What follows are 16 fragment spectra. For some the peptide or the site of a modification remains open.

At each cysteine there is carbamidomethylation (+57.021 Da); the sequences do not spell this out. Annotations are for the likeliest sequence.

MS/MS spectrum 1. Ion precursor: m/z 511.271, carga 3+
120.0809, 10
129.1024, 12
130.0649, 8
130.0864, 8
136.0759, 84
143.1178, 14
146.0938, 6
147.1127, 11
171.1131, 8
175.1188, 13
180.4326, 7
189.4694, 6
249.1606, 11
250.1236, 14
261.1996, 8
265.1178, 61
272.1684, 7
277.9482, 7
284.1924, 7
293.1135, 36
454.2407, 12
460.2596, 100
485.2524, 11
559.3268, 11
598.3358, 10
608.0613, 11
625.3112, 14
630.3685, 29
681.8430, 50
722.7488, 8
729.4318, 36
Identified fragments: no ion series assigned
Peptide call: none found
Neutral mass: 1530.791 Da

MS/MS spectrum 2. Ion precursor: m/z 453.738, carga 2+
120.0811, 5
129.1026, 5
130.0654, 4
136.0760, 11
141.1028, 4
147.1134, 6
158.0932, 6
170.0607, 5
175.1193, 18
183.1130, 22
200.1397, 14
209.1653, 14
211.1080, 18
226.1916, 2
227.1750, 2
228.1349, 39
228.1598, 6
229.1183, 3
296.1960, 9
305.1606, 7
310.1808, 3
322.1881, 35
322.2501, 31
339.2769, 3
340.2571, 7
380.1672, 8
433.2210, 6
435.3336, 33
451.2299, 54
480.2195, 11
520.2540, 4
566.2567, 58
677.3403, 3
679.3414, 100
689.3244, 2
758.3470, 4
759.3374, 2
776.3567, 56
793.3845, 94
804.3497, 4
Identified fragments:
m/z 175.12: y1 +R
m/z 322.19: y2 +F
m/z 451.23: y3 +E
m/z 566.26: y4 +D
m/z 679.34: y5 +L
m/z 793.38: y6 +N
m/z 228.13: b2 +LN
m/z 158.09: y1-NH3
m/z 305.16: y2-NH3
m/z 433.22: y3-H2O
m/z 776.36: y6-NH3
m/z 211.11: b2-NH3
m/z 200.14: a2
m/z 229.12: LD internal
m/z 120.08: immonium F
Peptide call: LNLDEFR [98%]
Explained intensity: 72%
Species: Trichoplusia ni
Neutral mass: 905.461 Da

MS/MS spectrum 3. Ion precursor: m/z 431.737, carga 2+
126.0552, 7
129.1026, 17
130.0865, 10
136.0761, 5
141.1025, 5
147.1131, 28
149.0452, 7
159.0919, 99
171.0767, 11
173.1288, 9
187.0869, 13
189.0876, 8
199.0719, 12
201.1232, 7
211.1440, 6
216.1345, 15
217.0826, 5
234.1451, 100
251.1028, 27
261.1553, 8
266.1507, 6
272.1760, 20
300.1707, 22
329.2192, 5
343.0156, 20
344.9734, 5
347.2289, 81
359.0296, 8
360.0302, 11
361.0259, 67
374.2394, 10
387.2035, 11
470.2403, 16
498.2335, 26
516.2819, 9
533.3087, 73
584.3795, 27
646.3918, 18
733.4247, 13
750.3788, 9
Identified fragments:
m/z 147.11: y1 +K
m/z 234.15: y2 +S
m/z 347.23: y3 +L
m/z 533.31: y4 +W
m/z 646.39: y5 +L
m/z 733.42: y6 +S
m/z 217.08: b2 +ES
m/z 129.10: y1-H2O
m/z 130.09: y1-NH3
m/z 216.13: y2-H2O
m/z 329.22: y3-H2O
m/z 516.28: y4-NH3
m/z 199.07: b2-H2O
m/z 498.23: b4-H2O
m/z 189.09: a2
m/z 173.13: SL-CO internal
m/z 201.12: SL internal
m/z 272.18: LW-CO internal
m/z 300.17: LW internal
m/z 387.20: SLW internal
m/z 159.09: immonium W
Peptide call: ESLWLSK [95%]
Explained intensity: 69%
Species: Trichoplusia ni
Neutral mass: 861.459 Da

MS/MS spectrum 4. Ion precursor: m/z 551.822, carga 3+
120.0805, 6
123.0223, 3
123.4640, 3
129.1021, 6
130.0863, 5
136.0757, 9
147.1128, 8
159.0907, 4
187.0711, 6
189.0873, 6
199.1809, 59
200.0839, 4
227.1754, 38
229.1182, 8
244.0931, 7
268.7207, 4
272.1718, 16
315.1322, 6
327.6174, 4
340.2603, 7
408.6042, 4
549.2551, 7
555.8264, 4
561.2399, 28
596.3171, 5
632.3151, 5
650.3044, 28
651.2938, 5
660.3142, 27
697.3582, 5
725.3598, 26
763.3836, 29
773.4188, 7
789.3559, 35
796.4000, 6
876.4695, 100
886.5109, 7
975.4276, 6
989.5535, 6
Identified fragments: no ion series assigned
Peptide call: no peptide assigned
Neutral mass: 1652.444 Da

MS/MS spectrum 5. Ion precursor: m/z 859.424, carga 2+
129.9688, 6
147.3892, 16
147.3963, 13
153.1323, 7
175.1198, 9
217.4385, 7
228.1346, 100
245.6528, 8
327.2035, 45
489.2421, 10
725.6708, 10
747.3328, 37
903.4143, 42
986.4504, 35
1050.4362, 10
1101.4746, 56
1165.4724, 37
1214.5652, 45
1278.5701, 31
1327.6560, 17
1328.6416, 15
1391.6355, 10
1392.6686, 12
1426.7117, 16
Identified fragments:
m/z 175.12: y1 +R
m/z 489.24: y4 +DQA
m/z 747.33: y6 +EE
m/z 903.41: y8 +GV
m/z 1050.44: y9 +M[+15.9949]
m/z 1165.47: y10 +D
m/z 1278.57: y11 +L
m/z 1391.64: y12 +L
m/z 228.13: b2 +VQ
m/z 327.20: b3 +V
m/z 986.45: y9-CH4SO
m/z 1101.47: y10-CH4SO
m/z 1214.57: y11-CH4SO
m/z 1327.66: y12-CH4SO
m/z 1426.71: y13-CH4SO
Peptide call: VQVLLDM[+15.9949]GVEEDQAR [98%]
Explained intensity: 84%
Species: Trichoplusia ni
Neutral mass: 1716.833 Da

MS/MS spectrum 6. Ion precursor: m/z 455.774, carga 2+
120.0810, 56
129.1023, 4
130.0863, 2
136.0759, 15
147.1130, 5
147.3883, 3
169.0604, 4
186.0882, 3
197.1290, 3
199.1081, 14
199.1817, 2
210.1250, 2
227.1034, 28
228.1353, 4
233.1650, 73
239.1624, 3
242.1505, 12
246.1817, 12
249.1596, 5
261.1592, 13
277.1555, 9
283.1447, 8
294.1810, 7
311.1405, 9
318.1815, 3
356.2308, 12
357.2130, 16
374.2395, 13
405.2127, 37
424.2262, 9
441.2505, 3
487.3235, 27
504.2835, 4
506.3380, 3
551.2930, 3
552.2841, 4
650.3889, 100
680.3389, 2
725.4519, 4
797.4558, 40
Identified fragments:
m/z 147.11: y1 +K
m/z 246.18: y2 +V
m/z 374.24: y3 +Q
m/z 487.32: y4 +L
m/z 650.39: y5 +Y
m/z 797.46: y6 +F
m/z 261.16: b2 +LF
m/z 424.23: b3 +Y
m/z 129.10: y1-H2O
m/z 130.09: y1-NH3
m/z 356.23: y3-H2O
m/z 357.21: y3-NH3
m/z 233.17: a2
m/z 228.14: QV internal
m/z 242.15: LQ internal
m/z 249.16: YL-CO internal
m/z 277.16: YL internal
m/z 283.14: FY-CO internal
m/z 311.14: FY internal
m/z 405.21: YLQ internal
m/z 504.28: YLQV internal
m/z 552.28: FYLQ internal
m/z 120.08: immonium F
m/z 136.08: immonium Y
Peptide call: LFYLQVK [90%]
Explained intensity: 85%
Neutral mass: 909.533 Da

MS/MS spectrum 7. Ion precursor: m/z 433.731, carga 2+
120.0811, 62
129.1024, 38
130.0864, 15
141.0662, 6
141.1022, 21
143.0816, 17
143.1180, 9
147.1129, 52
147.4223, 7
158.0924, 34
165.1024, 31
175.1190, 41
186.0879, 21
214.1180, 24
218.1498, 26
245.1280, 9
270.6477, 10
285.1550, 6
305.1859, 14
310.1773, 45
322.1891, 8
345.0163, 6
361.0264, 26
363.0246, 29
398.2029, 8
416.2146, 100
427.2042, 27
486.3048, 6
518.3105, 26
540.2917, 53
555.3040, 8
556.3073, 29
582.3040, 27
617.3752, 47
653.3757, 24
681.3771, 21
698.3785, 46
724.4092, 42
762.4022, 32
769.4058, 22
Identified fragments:
m/z 175.12: y1 +R
m/z 322.19: y2 +F
m/z 582.30: y4 +M[+15.9949]L
m/z 681.38: y5 +V
m/z 186.09: b2 +NA
m/z 285.16: b3 +V
m/z 518.31: y4-CH4SO
m/z 617.38: y5-CH4SO
m/z 158.09: a2
m/z 120.08: immonium F
Peptide call: NAVM[+15.9949]LFR [55%]
Neutral mass: 865.447 Da

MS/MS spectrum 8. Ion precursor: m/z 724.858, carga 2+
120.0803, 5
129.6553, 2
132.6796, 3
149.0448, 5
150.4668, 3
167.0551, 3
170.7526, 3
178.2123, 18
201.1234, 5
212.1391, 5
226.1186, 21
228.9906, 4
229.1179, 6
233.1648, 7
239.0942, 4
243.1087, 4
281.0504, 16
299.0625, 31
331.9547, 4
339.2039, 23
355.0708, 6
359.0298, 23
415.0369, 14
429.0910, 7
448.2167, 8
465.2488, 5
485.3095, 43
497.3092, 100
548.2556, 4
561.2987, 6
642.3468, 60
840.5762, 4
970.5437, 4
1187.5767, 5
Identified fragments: no ion series assigned
Peptide call: no confident match
Neutral mass: 1447.701 Da

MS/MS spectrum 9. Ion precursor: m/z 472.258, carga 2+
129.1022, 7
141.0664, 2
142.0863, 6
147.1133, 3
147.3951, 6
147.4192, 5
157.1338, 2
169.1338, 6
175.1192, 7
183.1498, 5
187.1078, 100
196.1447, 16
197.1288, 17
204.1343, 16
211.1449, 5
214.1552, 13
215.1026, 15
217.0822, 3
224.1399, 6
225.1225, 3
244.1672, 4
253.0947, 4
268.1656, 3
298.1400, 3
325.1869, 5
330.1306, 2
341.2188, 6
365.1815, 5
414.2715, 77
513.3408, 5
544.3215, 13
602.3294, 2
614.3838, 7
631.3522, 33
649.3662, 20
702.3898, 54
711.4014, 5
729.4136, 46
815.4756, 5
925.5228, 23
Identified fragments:
m/z 147.11: y1 +K
m/z 204.13: y2 +G
m/z 414.27: y4 +PI
m/z 513.34: y5 +V
m/z 614.38: y6 +T
m/z 729.41: y7 +D
m/z 215.10: b2 +DV
m/z 330.13: b3 +D
m/z 129.10: y1-H2O
m/z 711.40: y7-H2O
m/z 187.11: a2
m/z 169.13: VP-CO internal
m/z 183.15: PI-CO internal
m/z 197.13: VP internal
m/z 211.14: PI internal
m/z 217.08: DT internal
m/z 268.17: PIG internal
Peptide call: DVDTVPIGK [95%]
Explained intensity: 57%
Species: Trichoplusia ni
Neutral mass: 942.501 Da

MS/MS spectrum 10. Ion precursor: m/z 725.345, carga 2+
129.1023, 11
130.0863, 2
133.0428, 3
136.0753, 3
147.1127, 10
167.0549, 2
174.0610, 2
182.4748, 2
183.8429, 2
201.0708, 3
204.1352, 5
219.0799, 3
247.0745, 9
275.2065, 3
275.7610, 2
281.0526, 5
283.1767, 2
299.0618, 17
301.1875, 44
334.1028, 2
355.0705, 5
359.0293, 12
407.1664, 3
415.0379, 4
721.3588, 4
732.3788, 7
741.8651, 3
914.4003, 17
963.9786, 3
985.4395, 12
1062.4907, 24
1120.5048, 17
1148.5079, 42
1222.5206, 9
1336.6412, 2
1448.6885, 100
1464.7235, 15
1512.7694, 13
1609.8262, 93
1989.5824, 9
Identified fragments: no ion series assigned
Peptide call: no peptide assigned
Neutral mass: 1448.675 Da

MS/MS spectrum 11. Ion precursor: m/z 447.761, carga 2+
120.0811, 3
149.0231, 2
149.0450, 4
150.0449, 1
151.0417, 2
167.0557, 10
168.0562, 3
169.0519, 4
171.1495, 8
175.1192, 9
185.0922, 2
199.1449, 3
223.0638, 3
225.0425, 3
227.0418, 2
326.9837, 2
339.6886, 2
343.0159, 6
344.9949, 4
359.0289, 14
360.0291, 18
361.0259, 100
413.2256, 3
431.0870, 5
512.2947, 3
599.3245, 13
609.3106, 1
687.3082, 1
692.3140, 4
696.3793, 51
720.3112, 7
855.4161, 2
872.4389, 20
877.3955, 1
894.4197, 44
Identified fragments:
m/z 175.12: y1 +R
m/z 413.23: y3 +HT
m/z 512.29: y4 +V
m/z 599.32: y5 +S
m/z 696.38: y6 +P
m/z 199.14: b2 +VV
m/z 339.69: y6-H2O^2
m/z 171.15: a2
Peptide call: VVPSVHTR [85%]
Explained intensity: 25%
Species: Trichoplusia ni
Neutral mass: 893.507 Da

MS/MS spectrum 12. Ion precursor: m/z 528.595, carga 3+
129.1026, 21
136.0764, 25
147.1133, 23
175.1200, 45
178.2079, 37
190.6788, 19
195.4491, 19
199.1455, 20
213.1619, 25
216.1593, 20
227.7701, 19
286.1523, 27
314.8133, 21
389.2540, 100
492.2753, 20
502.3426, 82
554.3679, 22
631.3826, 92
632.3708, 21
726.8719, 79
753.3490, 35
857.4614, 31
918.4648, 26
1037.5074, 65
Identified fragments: no ion series assigned
Peptide call: unidentified
Neutral mass: 1582.763 Da

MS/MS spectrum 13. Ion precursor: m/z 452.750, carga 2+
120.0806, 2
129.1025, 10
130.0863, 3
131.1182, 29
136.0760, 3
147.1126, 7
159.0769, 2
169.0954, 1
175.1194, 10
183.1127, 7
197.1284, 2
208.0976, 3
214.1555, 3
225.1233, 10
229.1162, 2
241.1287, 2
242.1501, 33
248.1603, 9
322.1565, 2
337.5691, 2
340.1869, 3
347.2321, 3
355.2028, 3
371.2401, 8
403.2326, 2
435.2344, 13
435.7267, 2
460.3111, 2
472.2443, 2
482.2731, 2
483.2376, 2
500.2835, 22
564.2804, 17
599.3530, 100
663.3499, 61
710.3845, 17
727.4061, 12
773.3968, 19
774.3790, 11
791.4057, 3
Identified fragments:
m/z 175.12: y1 +R
m/z 322.16: y2 +M[+15.9949]
m/z 435.23: y3 +I
m/z 564.28: y4 +E
m/z 663.35: y5 +V
m/z 791.41: y6 +Q
m/z 242.15: b2 +LQ
m/z 371.24: y3-CH4SO
m/z 500.28: y4-CH4SO
m/z 599.35: y5-CH4SO
m/z 727.41: y6-CH4SO
m/z 773.40: y6-H2O
m/z 774.38: y6-NH3
m/z 225.12: b2-NH3
m/z 214.16: a2
m/z 229.12: VE internal
Peptide call: LQVEIM[+15.9949]R [98%]
Explained intensity: 73%
Neutral mass: 903.485 Da

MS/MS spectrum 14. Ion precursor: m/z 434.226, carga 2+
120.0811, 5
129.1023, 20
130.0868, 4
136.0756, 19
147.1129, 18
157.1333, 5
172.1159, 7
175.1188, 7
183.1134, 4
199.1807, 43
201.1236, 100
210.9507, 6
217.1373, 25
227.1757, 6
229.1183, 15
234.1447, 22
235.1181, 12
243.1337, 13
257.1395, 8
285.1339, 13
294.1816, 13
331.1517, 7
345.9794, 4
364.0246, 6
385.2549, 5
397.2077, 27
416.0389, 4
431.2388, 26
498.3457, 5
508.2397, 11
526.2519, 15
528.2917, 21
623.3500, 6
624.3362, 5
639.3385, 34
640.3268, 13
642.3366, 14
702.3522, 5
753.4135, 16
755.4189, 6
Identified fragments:
m/z 147.11: y1 +K
m/z 234.14: y2 +S
m/z 397.21: y3 +Y
m/z 526.25: y4 +E
m/z 639.34: y5 +L
m/z 229.12: b2 +DI
m/z 129.10: y1-H2O
m/z 130.09: y1-NH3
m/z 508.24: y4-H2O
m/z 201.12: a2
m/z 199.18: IL-CO internal
m/z 227.18: IL internal
m/z 243.13: LE internal
m/z 136.08: immonium Y
Peptide call: DILEYSK [45%]; else DLLEYSK [45%]
Leucine and isoleucine cannot be told apart here.
Neutral mass: 866.437 Da

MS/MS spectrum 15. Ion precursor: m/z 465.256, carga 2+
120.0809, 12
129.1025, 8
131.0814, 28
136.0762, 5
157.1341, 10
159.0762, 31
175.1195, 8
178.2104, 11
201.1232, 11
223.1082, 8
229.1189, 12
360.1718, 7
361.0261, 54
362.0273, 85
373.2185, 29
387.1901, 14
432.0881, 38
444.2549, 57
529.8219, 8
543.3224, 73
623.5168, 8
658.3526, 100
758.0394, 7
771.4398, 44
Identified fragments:
m/z 175.12: y1 +R
m/z 373.22: y3 +PT
m/z 444.25: y4 +A
m/z 543.32: y5 +V
m/z 658.35: y6 +D
m/z 771.44: y7 +L
m/z 159.08: b2 +SA
m/z 387.19: b4 +LD
m/z 131.08: a2
m/z 201.12: LD-CO internal
m/z 229.12: LD internal
Peptide call: SALDVAPTR [98%]
Explained intensity: 61%
Neutral mass: 928.497 Da

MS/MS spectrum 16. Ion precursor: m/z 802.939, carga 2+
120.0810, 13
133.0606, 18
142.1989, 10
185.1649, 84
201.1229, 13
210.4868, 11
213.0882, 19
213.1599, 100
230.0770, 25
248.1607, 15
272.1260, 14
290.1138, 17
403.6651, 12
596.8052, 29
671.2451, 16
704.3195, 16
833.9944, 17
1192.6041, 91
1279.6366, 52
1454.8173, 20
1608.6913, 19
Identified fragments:
m/z 248.16: y2 +TK
m/z 1192.60: y10
m/z 596.81: y10^2
m/z 1279.64: y11 +S
m/z 213.16: b2 +LV
m/z 185.16: a2
m/z 201.12: IS internal
m/z 213.09: PD internal
m/z 230.08: DN internal
m/z 120.08: immonium F
Peptide call: LVISPDNFNMILTK [90%]
Explained intensity: 72%
Species: Trichoplusia ni
Neutral mass: 1603.863 Da

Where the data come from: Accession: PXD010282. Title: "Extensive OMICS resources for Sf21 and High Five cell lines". Organisms in this study: Spodoptera frugiperda and Trichoplusia ni. Proteogenomic resource study building genome assemblies and gene predictions for the insect cell lines Sf21 (Spodoptera frugiperda) and High Five (Trichoplusia ni). Deep proteomes of each cell line were acquired to validate predicted genes; there is no experimental treatment. Peptides were produced with trypsin as the protease. Where isotope peaks gave a fragment's charge, it was converted to its singly charged m/z.